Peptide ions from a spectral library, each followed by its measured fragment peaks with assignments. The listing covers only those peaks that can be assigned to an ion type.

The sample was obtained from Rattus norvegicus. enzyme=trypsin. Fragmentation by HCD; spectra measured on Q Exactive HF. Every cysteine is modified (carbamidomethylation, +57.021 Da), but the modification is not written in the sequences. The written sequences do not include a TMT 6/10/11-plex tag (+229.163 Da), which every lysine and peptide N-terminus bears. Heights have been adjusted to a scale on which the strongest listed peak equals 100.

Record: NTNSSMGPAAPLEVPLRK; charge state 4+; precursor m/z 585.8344
[
m/z: 102.056 | I: 9.65 | ann: immonium E
m/z: 104.053 | I: 17.33 | ann: immonium M
m/z: 226.121 | I: 9.53 | ann: int GPA
m/z: 230.171 | I: 91.05 | ann: whole tag
m/z: 248.181 | I: 85.00 | ann: y4(3+)
m/z: 376.276 | I: 100.00 | ann: y1
m/z: 421.300 | I: 11.24 | ann: y5(2+)
m/z: 590.886 | I: 75.70 | ann: y8(2+)
m/z: 626.409 | I: 24.87 | ann: y9(2+)
m/z: 661.932 | I: 14.59 | ann: y10(2+)
m/z: 710.457 | I: 25.52 | ann: y11(2+)
m/z: 733.368 | I: 25.31 | ann: b5
m/z: 738.962 | I: 18.60 | ann: y12(2+)
m/z: 804.475 | I: 10.70 | ann: y13(2+)
m/z: 921.428 | I: 17.82 | ann: b7
]
Certainty: 98%

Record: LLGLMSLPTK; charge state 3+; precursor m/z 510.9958
[
m/z: 104.054 | I: 20.40 | ann: immonium M
m/z: 171.113 | I: 4.71 | ann: int LG
m/z: 183.149 | I: 7.79 | ann: int LP-CO
m/z: 199.108 | I: 2.97 | ann: int PT
m/z: 211.145 | I: 8.54 | ann: int LP
m/z: 230.171 | I: 20.14 | ann: whole tag
m/z: 287.692 | I: 35.57 | ann: y3(2+)
m/z: 315.261 | I: 2.92 | ann: a1
m/z: 343.254 | I: 9.56 | ann: b1
m/z: 376.276 | I: 45.90 | ann: y1
m/z: 456.344 | I: 6.39 | ann: b2
m/z: 459.314 | I: 2.91 | ann: y2-H2O
m/z: 477.324 | I: 31.54 | ann: y2
m/z: 513.361 | I: 26.83 | ann: b3
m/z: 556.363 | I: 7.09 | ann: y3-H2O
m/z: 574.377 | I: 100.00 | ann: y3
m/z: 598.453 | I: 6.09 | ann: a4
m/z: 626.446 | I: 47.27 | ann: b4
m/z: 670.435 | I: 3.31 | ann: y4-NH3
m/z: 757.486 | I: 21.89 | ann: b5
m/z: 816.520 | I: 3.99 | ann: a6
m/z: 826.507 | I: 32.42 | ann: b6-H2O
m/z: 844.518 | I: 28.88 | ann: b6
m/z: 939.587 | I: 3.16 | ann: b7-H2O
]
Certainty: 99%

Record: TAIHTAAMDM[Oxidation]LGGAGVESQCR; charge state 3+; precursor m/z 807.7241
[
m/z: 110.072 | I: 13.94 | ann: immonium H
m/z: 175.119 | I: 5.81 | ann: y1
m/z: 230.170 | I: 7.53 | ann: whole tag
m/z: 263.070 | I: 6.23 | ann: int DM[Oxidation]
m/z: 318.121 | I: 3.98 | ann: y2-NH3
m/z: 326.704 | I: 17.70 | ann: b4(2+)
m/z: 335.149 | I: 4.16 | ann: y2
m/z: 368.223 | I: 16.53 | ann: b5-H2O(2+)
m/z: 377.227 | I: 28.47 | ann: b5(2+)
m/z: 394.110 | I: 4.53 | ann: int MDM[Oxidation]
m/z: 402.255 | I: 6.17 | ann: b2
m/z: 403.740 | I: 20.91 | ann: b6-H2O(2+)
m/z: 412.746 | I: 33.40 | ann: b6(2+)
m/z: 439.261 | I: 8.30 | ann: b7-H2O(2+)
m/z: 448.265 | I: 58.69 | ann: b7(2+)
m/z: 513.786 | I: 9.48 | ann: b8(2+)
m/z: 515.339 | I: 26.39 | ann: b3
m/z: 550.241 | I: 21.58 | ann: y4
m/z: 562.292 | I: 10.46 | ann: b9-H2O(2+)
m/z: 571.299 | I: 88.38 | ann: b9(2+)
m/z: 624.401 | I: 4.24 | ann: a4
m/z: 635.818 | I: 6.67 | ann: b10-H2O(2+)
m/z: 644.816 | I: 55.62 | ann: b10(2+)
m/z: 652.400 | I: 16.74 | ann: b4
m/z: 679.283 | I: 21.85 | ann: y5
m/z: 701.363 | I: 7.36 | ann: b11(2+)
m/z: 729.867 | I: 7.42 | ann: b12(2+)
m/z: 753.451 | I: 10.85 | ann: b5
m/z: 758.374 | I: 6.79 | ann: b13(2+)
m/z: 758.876 | I: 7.12 | ann: b13(2+) M+1
m/z: 778.350 | I: 9.33 | ann: y6
m/z: 786.386 | I: 8.89 | ann: p-CH4SO(3+)
m/z: 822.405 | I: 4.27 | ann: b15(2+)
m/z: 824.489 | I: 12.37 | ann: b6
m/z: 835.374 | I: 44.29 | ann: y7
m/z: 895.522 | I: 12.37 | ann: b7
m/z: 906.411 | I: 17.14 | ann: y8
m/z: 963.433 | I: 36.74 | ann: y9
m/z: 1003.436 | I: 4.22 | ann: y10-NH3
m/z: 1020.455 | I: 100.00 | ann: y10
m/z: 1026.555 | I: 5.62 | ann: b8
m/z: 1133.541 | I: 25.42 | ann: y11
m/z: 1141.592 | I: 10.76 | ann: b9
m/z: 1216.573 | I: 8.72 | ann: y12-CH4SO
m/z: 1280.570 | I: 7.05 | ann: y12
m/z: 1331.603 | I: 10.13 | ann: y13-CH4SO
m/z: 1395.589 | I: 7.65 | ann: y13
m/z: 1462.646 | I: 5.28 | ann: y14-CH4SO
m/z: 1526.642 | I: 4.53 | ann: y14
]
Certainty: 99%